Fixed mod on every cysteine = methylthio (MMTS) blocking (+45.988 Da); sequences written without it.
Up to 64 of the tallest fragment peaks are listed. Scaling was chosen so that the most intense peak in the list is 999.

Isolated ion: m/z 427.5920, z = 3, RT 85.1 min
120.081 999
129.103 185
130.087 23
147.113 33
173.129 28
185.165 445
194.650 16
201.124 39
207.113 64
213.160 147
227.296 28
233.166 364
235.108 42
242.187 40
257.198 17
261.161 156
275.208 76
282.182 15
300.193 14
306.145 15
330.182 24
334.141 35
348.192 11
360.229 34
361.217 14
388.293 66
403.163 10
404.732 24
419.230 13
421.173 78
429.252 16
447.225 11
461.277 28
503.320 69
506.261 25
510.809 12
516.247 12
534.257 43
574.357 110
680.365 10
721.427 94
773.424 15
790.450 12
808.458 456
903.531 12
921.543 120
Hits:
1) FLVISFADLKK [99%]
Modifications: none; Calculated mass: 1279.7540 Da; Matched intensity: 96%; Bond coverage: 9 of 10; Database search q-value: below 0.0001
Explained peaks:
  120.081 imm. F
  808.458 y(7)
  185.165 int. LV-CO
  233.166 a(2)
  129.103 y(1)-H2O
  261.161 b(2)
  213.160 int. LV
  921.543 y(8)
  574.357 y(5)
  721.427 y(6)
  421.173 int. SFAD
  275.208 y(2)
  503.320 y(4)
  388.293 y(3)
  207.113 int. SF-CO
  235.108 int. SF
  242.187 int. LK
  201.124 int. IS
  334.141 int. FAD
  360.229 b(3)
  147.113 y(1)
  461.277 y(8)++
  173.129 int. IS-CO
  330.182 int. ISF-H2O
  404.732 y(7)++
  130.087 y(1)-NH3
  257.198 y(2)-H2O
  194.650 y(3)++
  282.182 int. VIS-H2O
  306.145 int. SFA
  300.193 int. VIS
  361.217 y(6)++
  419.230 int. ISFA
  790.450 y(7)-H2O
  510.809 y(9)++
  903.531 y(8)-H2O
  447.225 int. FADL
  348.192 int. ISF

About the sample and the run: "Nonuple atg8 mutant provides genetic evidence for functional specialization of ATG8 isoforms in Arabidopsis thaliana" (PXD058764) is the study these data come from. Source species: Arabidopsis thaliana. Sample details: strain: Col-0; material: seedlings, 7-day-old; extract: streptavidin pull-down of biotinylated proteins, on-bead trypsin digest. Digest: trypsin. Mass spectrometer: Orbitrap Exploris 480. Fragmentation method: HCD.